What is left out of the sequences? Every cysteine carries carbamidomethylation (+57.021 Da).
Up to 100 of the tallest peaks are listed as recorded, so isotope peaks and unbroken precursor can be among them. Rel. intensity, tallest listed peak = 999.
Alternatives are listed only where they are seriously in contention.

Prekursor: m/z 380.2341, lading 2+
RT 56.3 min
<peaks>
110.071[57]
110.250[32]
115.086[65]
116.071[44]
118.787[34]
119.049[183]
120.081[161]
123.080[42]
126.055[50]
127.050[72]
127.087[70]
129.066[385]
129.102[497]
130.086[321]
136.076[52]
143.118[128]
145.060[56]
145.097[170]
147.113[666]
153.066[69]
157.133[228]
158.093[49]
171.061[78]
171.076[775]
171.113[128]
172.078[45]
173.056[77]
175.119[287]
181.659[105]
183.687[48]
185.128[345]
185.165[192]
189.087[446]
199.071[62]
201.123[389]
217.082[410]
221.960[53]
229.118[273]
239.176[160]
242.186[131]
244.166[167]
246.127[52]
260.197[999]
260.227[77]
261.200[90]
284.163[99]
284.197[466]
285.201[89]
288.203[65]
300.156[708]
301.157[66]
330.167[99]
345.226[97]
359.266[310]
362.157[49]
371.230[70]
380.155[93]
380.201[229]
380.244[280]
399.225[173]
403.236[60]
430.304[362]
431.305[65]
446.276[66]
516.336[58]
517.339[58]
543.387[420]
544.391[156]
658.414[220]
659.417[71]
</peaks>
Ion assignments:
| m/z | ion |
|---|---|
| 147.11 | y1 +K |
| 260.20 | y2 +L |
| 359.27 | y3 +V |
| 430.30 | y4 +A |
| 543.39 | y5 +L |
| 658.41 | y6 +D |
| 217.08 | b2 +TD |
| 330.17 | b3 +L |
| 129.10 | y1-18 |
| 130.09 | y1-17 |
| 242.19 | y2-18 |
| 199.07 | b2-18 |
| 189.09 | a2 |
| 371.23 | precursor-18^2 |
| 284.20 | internal LAV |
| 300.16 | internal DLA |
| 399.23 | internal DLAV |
| 261.20 | y2+i |
| 285.20 | internal LAV+i |
| 301.16 | internal DLA+i |
| 431.31 | y4+i |
| 544.39 | y5+i |
| 659.42 | y6+i |
Sequence: TDLAVLK
Confidence: high, 99%
Mods: none | Elemental formula: C34H62N8O11 | Theoretical neutral mass: 758.4538 Da | Source protein: Probable serine protease HtrA1 (htrA1, O06291) | Position in protein: 305-311 | Residues the ladder does not order: none

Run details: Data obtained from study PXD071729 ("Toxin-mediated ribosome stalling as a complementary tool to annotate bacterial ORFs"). Source organism: Mycobacterium tuberculosis H37Rv. The proteins underwent trypsin digestion. The instrument in this experiment was Orbitrap Eclipse.